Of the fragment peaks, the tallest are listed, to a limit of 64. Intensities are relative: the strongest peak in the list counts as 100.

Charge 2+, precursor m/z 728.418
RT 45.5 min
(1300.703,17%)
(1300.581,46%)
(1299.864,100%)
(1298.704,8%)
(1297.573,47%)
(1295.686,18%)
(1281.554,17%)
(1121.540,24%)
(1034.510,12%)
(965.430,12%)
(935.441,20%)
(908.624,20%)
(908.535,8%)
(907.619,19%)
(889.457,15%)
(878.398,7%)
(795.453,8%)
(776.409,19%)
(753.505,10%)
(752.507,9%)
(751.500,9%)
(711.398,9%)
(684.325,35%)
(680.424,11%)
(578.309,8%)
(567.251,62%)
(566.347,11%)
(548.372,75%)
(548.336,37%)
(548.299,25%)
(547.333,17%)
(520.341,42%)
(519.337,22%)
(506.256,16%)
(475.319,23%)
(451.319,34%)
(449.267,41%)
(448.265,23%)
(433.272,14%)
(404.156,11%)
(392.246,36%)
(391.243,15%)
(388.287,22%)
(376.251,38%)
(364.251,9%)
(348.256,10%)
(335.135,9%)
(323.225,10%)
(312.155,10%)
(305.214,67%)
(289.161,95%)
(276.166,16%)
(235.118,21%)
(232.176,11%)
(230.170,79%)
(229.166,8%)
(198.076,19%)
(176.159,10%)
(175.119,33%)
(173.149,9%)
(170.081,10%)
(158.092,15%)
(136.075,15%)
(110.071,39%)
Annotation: y1 +K[TMTpro] 451.319; y3 +TQ 680.424; y4 +D 795.453; y5 +I 908.535; b1 +[TMTpro]-Q 433.272; b2 +D 548.299; b4 +ID 776.409; cleaved tag 305.214
Matches:
1) [TMTpro]-QDIDTQK[TMTpro]: 85%
2) anything else: 15%
Calculated monoisotopic mass: 1454.8226 Da
Cleavages seen: 5 of 6
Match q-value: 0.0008
Source protein: DNA repair protein RAD50 (Rad50, P70388)
Protein's organism: Mus musculus
Observed mass: 1454.821 Da
Apparently also in the isolation window: [TMTpro]-GESPVDYDGGR [z=2] - y1 175.119; y3 289.161; y5 567.251; b3 578.309; y8 878.398; b6 889.457; y9 965.430

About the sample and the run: Organism: Mus musculus. Sample details: material: chondrocytes; extract: total protein (unenriched); fraction: 09. Protein cleavage by trypsin. MS used: Orbitrap Fusion Lumos.